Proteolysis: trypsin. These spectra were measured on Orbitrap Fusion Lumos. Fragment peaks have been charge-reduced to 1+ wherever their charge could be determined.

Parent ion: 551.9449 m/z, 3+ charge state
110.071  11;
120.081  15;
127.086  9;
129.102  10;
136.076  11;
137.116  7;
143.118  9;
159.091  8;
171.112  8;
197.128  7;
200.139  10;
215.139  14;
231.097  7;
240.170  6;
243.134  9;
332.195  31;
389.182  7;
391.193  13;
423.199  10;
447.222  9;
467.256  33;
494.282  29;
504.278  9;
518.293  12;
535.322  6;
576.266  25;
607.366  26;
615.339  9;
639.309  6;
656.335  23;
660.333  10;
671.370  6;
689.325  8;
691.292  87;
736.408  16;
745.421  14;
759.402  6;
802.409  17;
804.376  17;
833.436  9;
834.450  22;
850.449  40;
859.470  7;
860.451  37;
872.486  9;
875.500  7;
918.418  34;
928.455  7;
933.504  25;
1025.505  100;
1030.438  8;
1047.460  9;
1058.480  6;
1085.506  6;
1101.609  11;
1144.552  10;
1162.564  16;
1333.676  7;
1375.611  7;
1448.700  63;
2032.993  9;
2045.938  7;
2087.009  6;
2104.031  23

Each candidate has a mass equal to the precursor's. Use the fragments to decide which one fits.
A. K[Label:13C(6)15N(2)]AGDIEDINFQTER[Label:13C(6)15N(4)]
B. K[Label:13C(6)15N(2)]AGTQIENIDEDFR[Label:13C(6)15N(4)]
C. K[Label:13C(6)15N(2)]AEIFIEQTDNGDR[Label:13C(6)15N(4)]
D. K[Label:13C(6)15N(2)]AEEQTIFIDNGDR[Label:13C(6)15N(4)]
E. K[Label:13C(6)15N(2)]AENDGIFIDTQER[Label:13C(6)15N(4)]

Option B. Matched b and y fragment ions: 2 for A, 11 for B, 0 for C, 0 for D and 0 for E.

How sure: 0.99
What each peak is: imm F = 120.081, y2 = 332.195, y3 = 447.222, b5 = 494.282, y4 = 576.266, b6 = 607.366, y5 = 691.292, b7 = 736.408, y6 = 804.376, b8 = 850.449, y7 = 918.418, y8-NH3 = 1030.438, y8 = 1047.460